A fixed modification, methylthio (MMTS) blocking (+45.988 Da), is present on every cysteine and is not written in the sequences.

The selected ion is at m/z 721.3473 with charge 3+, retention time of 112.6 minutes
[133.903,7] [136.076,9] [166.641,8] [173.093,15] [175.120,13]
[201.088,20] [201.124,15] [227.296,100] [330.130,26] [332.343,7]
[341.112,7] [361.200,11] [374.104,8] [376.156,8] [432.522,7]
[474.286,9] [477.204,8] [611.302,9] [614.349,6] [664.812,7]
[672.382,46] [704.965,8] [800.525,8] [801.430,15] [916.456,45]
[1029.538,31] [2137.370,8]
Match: AEEVSIEM[+15.9949]DILDEPTLWR
Estimated confidence: confident
Mods: oxidation on M8; Chemical formula: C94H148N22O34S; Mass error: -2.2 ppm; Bond coverage: 9 of 17; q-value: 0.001; Residues the ladder does not order: A1-E2, V4-I10, P14-T15
Labelled peaks: 173.093 -> a2, 175.120 -> y1, 201.088 -> b2, 201.124 -> internal SI, 330.130 -> b3, 361.200 -> y2, 376.156 -> internal M[+15.9949]DI, 474.286 -> y3, 477.204 -> internal SIEM[+15.9949], 611.302 -> b6-H2O, 672.382 -> y5, 801.430 -> y6, 916.456 -> y7, 1029.538 -> y8

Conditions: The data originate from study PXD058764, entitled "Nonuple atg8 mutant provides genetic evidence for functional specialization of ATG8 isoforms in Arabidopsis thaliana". The sample analysed here came from Arabidopsis thaliana. Conditions of this sample: strain: Col-0; material: seedlings, 7-day-old; extract: streptavidin pull-down of biotinylated proteins, on-bead trypsin digest. The protease used was trypsin. The measurements used Orbitrap Exploris 480 as the mass spectrometer and HCD for fragmentation.